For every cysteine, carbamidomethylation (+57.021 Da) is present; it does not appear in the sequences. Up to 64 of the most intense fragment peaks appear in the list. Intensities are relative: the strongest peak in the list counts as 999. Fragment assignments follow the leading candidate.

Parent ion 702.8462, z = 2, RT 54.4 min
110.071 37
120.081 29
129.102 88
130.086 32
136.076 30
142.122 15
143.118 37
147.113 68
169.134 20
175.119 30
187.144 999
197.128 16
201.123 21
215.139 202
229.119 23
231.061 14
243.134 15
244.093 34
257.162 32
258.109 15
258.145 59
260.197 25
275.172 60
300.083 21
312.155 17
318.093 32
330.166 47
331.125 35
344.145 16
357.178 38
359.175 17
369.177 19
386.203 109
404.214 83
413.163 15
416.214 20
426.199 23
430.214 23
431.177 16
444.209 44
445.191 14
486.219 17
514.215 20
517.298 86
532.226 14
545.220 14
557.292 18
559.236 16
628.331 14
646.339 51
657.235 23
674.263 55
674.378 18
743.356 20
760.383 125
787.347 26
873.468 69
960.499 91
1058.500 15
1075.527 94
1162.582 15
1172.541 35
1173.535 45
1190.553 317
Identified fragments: 147.113 y1; 275.172 y2; 404.214 y3; 517.298 y4; 646.339 y5; 760.383 y6; 873.468 y7; 960.499 y8; 1075.527 y9; 1190.553 y10; 215.139 b2; 330.166 b3; 445.191 b4; 532.226 b5; 129.102 y1-H2O; 130.086 y1-NH3; 257.162 y2-H2O; 258.145 y2-NH3; 386.203 y3-H2O; 628.331 y5-H2O; 743.356 y6-NH3; 1058.500 y9-NH3; 1172.541 y10-H2O; 1173.535 y10-NH3; 197.128 b2-H2O; 312.155 b3-H2O; 514.215 b5-H2O; 187.144 a2; 201.123 int(SL); 229.119 int(LD); 231.061 int(DD); 243.134 int(EI); 244.093 int(NE); 258.109 int(EQ); 300.083 int(DDS-H2O); 318.093 int(DDS); 344.145 int(LDD); 357.178 int(LNE); 431.177 int(LDDS); 444.209 int(SLNE); 486.219 int(NEIE)
Interpretation: TLDDSLNEIEQK
Probability: 99%
Modified residues: none; Formula: C58H97N15O25; Mass error: -0.1 ppm; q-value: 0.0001; Source protein: Serine--tRNA ligase (serS, A0A857DFW0); Location: 84-95; Taxon: Dehalobacter restrictus; Neutral mass: 1403.678 Da

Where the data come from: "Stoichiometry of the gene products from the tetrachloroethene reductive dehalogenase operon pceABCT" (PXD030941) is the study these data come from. The origin of the sample is Dehalobacter restrictus. Sonication lysis, ultracentrifugation into soluble and membrane fractions, RapiGest, reduction/alkylation, Trypsin/LysC digestion, C18 stage tip; nanoLC C18 150 min gradient on Orbitrap Exploris 480, DDA top10 HCD. Protein digestion was performed with trypsin. Fragmentation was carried out by HCD, with Orbitrap Exploris 480 as the instrument.